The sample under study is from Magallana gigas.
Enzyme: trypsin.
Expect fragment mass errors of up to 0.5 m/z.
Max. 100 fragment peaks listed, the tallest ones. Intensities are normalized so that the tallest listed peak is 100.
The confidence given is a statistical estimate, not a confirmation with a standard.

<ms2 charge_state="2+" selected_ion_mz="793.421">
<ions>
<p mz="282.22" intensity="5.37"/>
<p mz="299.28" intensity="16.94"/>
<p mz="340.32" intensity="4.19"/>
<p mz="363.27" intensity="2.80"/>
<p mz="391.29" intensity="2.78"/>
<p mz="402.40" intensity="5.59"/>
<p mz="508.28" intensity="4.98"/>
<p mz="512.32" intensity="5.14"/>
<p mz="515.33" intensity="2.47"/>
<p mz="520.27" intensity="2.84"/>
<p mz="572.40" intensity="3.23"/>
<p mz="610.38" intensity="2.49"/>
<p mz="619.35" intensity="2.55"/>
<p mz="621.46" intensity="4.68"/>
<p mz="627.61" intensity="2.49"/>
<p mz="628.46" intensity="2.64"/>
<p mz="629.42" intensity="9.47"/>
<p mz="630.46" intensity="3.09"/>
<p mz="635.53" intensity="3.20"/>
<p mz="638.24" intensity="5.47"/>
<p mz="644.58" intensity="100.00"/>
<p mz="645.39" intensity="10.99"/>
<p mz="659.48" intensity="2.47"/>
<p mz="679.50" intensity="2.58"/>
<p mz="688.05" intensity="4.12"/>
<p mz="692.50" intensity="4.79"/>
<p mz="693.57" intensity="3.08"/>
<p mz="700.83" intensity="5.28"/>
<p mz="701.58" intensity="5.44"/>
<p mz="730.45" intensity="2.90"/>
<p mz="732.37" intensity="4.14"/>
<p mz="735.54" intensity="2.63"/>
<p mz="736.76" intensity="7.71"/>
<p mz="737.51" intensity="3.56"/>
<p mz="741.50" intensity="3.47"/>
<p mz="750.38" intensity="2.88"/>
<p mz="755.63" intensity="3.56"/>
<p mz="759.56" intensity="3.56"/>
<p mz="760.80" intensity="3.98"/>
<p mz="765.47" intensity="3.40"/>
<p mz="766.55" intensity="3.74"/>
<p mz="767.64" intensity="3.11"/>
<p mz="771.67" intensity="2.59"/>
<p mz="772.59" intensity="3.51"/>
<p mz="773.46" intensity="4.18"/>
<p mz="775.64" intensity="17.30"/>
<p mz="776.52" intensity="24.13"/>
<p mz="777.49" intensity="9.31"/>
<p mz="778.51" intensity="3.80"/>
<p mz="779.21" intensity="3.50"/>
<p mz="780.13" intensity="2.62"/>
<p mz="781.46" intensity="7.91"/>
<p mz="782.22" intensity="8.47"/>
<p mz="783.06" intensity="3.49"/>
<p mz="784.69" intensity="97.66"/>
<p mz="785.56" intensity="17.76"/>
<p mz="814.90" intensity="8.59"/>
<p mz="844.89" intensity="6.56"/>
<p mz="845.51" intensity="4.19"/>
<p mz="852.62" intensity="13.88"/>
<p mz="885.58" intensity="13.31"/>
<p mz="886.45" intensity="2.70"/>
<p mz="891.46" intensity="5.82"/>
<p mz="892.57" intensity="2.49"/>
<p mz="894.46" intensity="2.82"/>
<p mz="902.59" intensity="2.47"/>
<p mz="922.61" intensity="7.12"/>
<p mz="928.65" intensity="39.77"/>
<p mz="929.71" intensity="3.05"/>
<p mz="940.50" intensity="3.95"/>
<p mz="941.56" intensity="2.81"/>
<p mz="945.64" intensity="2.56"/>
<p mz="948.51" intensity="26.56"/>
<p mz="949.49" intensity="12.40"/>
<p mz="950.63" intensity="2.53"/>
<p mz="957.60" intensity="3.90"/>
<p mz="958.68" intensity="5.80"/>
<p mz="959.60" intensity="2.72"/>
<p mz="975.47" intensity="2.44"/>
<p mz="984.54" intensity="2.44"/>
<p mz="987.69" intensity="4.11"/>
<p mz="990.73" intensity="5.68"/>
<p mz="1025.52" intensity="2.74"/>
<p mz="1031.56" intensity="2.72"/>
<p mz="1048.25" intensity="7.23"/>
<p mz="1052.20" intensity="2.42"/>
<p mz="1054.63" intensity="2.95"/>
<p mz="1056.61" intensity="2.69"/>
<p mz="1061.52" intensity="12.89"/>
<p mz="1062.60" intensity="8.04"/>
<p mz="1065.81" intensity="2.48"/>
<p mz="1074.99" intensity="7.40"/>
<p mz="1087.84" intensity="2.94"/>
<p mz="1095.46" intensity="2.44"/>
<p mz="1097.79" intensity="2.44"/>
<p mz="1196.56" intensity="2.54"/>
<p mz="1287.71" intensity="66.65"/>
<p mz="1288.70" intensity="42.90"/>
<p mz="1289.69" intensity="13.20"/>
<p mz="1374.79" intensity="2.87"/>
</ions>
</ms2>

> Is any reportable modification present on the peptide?
No.

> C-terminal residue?
R (arginine).

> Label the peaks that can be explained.
| m/z | ion |
|---|---|
| 282.22 | b3-NH3 |
| 299.28 | b3 |
| 402.40 | y4 |
| 508.28 | b5-NH3 |
| 515.33 | y5 |
| 572.40 | y6 |
| 610.38 | a6 |
| 621.46 | b6-NH3 |
| 629.42 | y7 |
| 630.46 | y7 13C |
| 644.58 | y13++ |
| 776.52 | y8 |
| 777.49 | y8 13C |
| 784.69 | parent-H2O++ |
| 891.46 | y9 |
| 892.57 | y9 13C |
| 940.50 | b9-NH3 |
| 941.56 | b9-NH3 13C |
| 948.51 | y10 |
| 949.49 | y10 13C |
| 957.60 | b9 |
| 1061.52 | y11 |
| 1062.60 | y11 13C |
| 1287.71 | y13 |
| 1288.70 | y13 13C |

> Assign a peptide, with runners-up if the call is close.
QGIPELGDFGGLGLGR
Match probability: 0.99